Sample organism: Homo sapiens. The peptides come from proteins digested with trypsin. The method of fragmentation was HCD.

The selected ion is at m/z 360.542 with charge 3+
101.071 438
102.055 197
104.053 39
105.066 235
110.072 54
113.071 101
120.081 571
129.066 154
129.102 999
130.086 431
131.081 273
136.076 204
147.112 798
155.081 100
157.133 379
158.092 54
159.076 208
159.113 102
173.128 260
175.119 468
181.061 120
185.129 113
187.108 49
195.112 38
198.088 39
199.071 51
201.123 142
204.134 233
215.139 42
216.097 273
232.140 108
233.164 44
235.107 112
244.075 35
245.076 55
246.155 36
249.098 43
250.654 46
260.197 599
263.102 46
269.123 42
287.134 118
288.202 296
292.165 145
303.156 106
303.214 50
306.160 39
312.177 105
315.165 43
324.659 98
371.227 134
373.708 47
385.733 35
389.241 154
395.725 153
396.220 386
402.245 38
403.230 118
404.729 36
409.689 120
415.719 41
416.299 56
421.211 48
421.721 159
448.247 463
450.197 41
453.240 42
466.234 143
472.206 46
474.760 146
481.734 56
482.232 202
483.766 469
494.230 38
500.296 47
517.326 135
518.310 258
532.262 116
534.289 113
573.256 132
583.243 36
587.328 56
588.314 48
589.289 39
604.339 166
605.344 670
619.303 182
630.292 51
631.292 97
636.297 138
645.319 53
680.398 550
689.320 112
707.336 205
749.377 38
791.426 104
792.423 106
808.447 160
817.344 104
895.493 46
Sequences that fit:
1) IASQYKEIK (confident, 99%)
Monoisotopic mass: 1078.6023 Da | Bonds covered: 8 of 8 | Protein match: Coiled-coil domain-containing protein 63 (CCDC63, Q8NA47) | Position in protein: 56-64 | Species: Homo sapiens | Precursor neutral mass: 1078.604 Da | Stretches of unproven order: none
Fragment annotation:
m/z 147.112: y1
m/z 260.197: y2
m/z 389.241: y3
m/z 517.326: y4
m/z 680.398: y5
m/z 808.447: y6
m/z 404.729: y6 2+
m/z 895.493: y7
m/z 448.247: y7 2+
m/z 483.766: y8 2+
m/z 185.129: b2
m/z 129.102: y1-H2O
m/z 130.086: y1-NH3
m/z 371.227: y3-H2O
m/z 250.654: y4-NH3 2+
m/z 791.426: y6-NH3
m/z 395.725: y6-H2O 2+
m/z 396.220: y6-NH3 2+
m/z 474.760: y8-H2O 2+
m/z 157.133: a2
m/z 269.123: ASQ-H2O internal
m/z 287.134: ASQ internal
m/z 421.211: YKE internal
m/z 450.197: ASQY internal
m/z 534.289: YKEI internal
m/z 101.071: Q immonium
m/z 102.055: E immonium
m/z 136.076: Y immonium
m/z 792.423: y6-NH3 isotope